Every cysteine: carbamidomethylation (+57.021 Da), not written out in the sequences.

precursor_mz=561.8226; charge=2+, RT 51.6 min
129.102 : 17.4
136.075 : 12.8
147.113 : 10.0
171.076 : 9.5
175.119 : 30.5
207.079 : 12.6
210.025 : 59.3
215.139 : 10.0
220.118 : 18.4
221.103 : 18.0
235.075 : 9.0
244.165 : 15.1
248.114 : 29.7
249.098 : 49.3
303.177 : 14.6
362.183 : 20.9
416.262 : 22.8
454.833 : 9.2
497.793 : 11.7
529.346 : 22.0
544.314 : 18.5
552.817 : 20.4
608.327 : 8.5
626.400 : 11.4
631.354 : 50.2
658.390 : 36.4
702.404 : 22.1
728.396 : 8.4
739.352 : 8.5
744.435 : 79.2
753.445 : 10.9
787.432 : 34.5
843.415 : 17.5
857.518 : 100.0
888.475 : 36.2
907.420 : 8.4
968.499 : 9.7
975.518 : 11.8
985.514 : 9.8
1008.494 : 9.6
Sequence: QHLLSLQQR, probability 99%
Molecular formula: C48H83N17O14
Theoretical neutral mass: 1121.6305 Da
Error: +0.1 ppm
Explained intensity: 46%
Bond coverage: 7 of 8
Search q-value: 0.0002
Protein: YLP motif-containing protein 1 (YLPM1, P49750)
Neutral mass: 1121.631 Da
Order not shown by the fragments: L6-Q7
Ion assignments:
y1: 175.12
b2-H2O: 248.11
b2-NH3: 249.10
y2: 303.18
b3-NH3: 362.18
y8++: 497.79
y4: 544.31
precursor-H2O++: 552.82
y5: 631.35
y6: 744.44
y7: 857.52

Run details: The sample originates from Homo sapiens. The peptides result from digestion with trypsin. Mass spectrometer: Orbitrap Fusion. Fragmentation method: HCD.